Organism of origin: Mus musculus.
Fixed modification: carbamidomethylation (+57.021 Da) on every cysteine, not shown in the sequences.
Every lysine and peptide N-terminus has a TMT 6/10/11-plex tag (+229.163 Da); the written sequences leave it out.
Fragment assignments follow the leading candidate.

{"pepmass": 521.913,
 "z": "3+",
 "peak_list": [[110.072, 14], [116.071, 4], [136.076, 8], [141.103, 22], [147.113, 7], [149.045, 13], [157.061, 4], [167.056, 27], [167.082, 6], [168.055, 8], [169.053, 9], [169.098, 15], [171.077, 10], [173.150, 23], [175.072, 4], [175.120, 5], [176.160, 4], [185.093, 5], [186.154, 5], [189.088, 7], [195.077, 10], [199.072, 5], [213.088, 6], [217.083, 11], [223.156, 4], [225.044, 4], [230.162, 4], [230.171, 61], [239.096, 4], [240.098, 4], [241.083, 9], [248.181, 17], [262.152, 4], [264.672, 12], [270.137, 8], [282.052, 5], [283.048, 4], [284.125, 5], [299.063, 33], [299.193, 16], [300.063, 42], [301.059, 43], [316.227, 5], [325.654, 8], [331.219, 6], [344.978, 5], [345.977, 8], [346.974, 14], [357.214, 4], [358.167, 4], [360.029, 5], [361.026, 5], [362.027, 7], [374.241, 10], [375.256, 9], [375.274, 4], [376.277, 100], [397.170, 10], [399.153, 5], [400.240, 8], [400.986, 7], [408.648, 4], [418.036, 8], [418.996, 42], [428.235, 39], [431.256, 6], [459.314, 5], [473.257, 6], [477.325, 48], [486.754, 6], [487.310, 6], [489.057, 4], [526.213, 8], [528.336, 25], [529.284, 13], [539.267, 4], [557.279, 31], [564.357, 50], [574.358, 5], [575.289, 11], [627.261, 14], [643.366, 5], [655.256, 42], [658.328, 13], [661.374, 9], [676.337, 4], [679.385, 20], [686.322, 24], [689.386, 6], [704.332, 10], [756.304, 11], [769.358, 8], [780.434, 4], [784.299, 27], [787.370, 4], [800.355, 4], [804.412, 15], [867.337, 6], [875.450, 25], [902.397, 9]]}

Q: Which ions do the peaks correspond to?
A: y1 +K (376.277), y2 +T (477.325), y3 +S (564.357), y4 +D (679.385), y5 +T (780.434), b1 +S(+79.97) (397.170), b2 +Q(+0.98) (526.213), b3 +E (655.256), b4 +E (784.299), y2-H2O (459.314), y2-H2O^2 (230.162), y4-H2O (661.374), b2-H3PO4 (428.235), b3-H3PO4 (557.279), b4-H3PO4 (686.322), b5-H3PO4 (787.370), b5-H2O (867.337), b6-H3PO4 (902.397), a3 (627.261), a4 (756.304), cleaved tag (230.171)

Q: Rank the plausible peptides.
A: S(+79.97)Q(+0.98)EETDSTK (prob. 0.99)